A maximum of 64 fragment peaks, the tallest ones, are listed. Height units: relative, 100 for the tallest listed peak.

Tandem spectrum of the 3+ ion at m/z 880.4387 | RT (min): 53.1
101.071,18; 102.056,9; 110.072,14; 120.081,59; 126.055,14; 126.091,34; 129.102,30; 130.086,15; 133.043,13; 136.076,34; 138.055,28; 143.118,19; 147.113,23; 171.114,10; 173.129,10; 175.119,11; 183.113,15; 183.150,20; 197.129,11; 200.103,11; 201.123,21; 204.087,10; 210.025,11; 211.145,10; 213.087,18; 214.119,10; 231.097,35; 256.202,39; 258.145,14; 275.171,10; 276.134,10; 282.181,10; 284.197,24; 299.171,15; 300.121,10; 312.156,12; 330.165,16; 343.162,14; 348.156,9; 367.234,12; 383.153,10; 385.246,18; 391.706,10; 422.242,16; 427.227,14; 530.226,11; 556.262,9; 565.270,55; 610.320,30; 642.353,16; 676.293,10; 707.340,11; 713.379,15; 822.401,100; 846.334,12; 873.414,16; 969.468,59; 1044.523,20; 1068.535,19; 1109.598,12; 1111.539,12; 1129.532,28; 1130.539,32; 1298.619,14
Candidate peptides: {"[+42.0106]-KLTAGEAC[+57.0215]AQGLVTEVFPDSTFQK": "secure"}
Calculated monoisotopic mass: 2638.2949 Da
Precursor error: -0.2 ppm
Explained intensity: 73%
Source protein: Enoyl-CoA delta isomerase 2 (ECI2, O75521)
Observed mass: 2638.294 Da
Residues the ladder does not order: A4-E6, A9-G11, L12-V13, T14-E15, P18-D19, S20-T21
Peak labels:
ion	m/z
y1	147.113
y2	275.171
y3	422.242
y5	610.320
y7	822.401
y8	969.468
y9	1068.535
y11	1298.619
b1	171.114
b2	284.197
b3	385.246
b6	642.353
b7	713.379
b8	873.414
b11	1129.532
b11 2+	565.270
y1-H2O	129.102
y1-NH3	130.086
y2-NH3	258.145
y6-H2O	707.340
b3-H2O	367.234
b11-H2O 2+	556.262
a1	143.118
a2	256.202
VT-CO internal	173.129
VT-H2O internal	183.113
AQ internal	200.103
VT internal	201.123
PD internal	213.087
TE internal	231.097
FQ internal	276.134
QGL internal	299.171
PDS internal	300.121
VTE-H2O internal	312.156
VTE internal	330.165
PDSTFQ internal	676.293
immonium Q	101.071
immonium E	102.056
immonium F	120.081
immonium C(cam)	133.043
b11 isotope	1130.539

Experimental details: Sample species: Homo sapiens. Conditions of this sample: material: ejaculated spermatozoa. Digestion of the proteins employed trypsin. The peptide ions were fragmented by HCD.